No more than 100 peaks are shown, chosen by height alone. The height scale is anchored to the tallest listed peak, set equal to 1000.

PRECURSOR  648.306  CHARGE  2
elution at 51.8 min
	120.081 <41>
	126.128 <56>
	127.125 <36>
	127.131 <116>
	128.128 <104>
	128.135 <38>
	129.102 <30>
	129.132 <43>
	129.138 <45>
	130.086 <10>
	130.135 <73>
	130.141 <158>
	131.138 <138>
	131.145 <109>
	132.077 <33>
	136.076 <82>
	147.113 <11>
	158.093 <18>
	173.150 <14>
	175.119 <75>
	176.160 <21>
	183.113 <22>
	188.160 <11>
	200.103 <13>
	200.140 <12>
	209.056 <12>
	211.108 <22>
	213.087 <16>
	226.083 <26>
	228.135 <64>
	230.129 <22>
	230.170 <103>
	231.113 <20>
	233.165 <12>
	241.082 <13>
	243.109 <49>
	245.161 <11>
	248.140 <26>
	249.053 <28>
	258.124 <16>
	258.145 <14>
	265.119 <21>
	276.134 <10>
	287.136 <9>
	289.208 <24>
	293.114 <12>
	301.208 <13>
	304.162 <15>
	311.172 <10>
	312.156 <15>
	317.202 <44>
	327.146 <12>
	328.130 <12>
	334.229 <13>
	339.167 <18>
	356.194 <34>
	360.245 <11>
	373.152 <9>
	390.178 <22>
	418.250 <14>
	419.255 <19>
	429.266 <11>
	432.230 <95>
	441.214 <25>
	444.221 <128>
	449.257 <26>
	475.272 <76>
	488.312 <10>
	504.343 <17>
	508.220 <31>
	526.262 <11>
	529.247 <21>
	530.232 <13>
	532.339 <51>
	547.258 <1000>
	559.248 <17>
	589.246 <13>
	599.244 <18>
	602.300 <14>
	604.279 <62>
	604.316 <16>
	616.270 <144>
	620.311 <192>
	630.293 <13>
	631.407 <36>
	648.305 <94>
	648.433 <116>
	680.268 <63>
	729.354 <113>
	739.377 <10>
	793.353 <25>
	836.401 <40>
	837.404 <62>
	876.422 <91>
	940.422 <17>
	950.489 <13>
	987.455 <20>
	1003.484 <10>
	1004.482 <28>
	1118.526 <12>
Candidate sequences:
1) INQFIGDGM[+15.9949]ER [highly likely, 90%]
Mods: oxidation on M9; Elemental formula: C54H86N16O19S; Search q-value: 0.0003; Measured neutral mass: 1294.597 Da; Order not fixed by the main ion series: I1-N2, G6-D7, G8-M9
Ions assigned:
F immonium	120.081
reporter	126.128
reporter	127.125
reporter	127.131
reporter	128.128
reporter	128.135
reporter	129.132
reporter	129.138
reporter	130.135
reporter	130.141
reporter	131.138
reporter	131.145
y1-NH3	158.093
y1	175.119
a2	200.140
b2-NH3	211.108
b2	228.135
y2-NH3	287.136
y2	304.162
b3-NH3	339.167
b3	356.194
y4-CH4SO	444.221
y4	508.220
y5-CH4SO	559.248
y6-CH4SO	616.270
parent^2+	648.305
y6	680.268
y7-CH4SO	729.354
y7	793.353
y8-CH4SO	876.422
y8	940.422
y9-CH4SO	1004.482
y10-CH4SO	1118.526

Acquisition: Source species: Drosophila melanogaster. Sample conditions: extract: iPOND streptavidin pull-down of EdU-labelled nascent chromatin; multiplexed conditions: EdU pulse and thymidine chase replicates. Proteolysis: trypsin. Frag. method: HCD.